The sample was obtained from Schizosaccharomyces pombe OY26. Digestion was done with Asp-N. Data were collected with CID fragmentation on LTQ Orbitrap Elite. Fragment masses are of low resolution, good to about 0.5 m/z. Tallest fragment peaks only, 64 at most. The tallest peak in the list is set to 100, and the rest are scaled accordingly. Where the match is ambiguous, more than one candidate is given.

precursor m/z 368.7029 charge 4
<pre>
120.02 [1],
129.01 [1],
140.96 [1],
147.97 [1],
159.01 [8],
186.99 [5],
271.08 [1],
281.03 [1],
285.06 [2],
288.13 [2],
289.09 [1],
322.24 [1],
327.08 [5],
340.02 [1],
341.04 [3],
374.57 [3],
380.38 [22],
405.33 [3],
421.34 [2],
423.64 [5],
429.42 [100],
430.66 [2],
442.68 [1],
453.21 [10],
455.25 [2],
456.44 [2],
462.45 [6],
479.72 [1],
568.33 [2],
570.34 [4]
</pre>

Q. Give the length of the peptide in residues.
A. Residue count: 13.

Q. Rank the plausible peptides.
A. DAFSKNLKLGIHE (confidence 0.99)

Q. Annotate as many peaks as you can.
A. y11^3+ = 429.42, a2 = 159.01, y8^2+ = 462.45, b2 = 186.99, y7^2+ = 405.33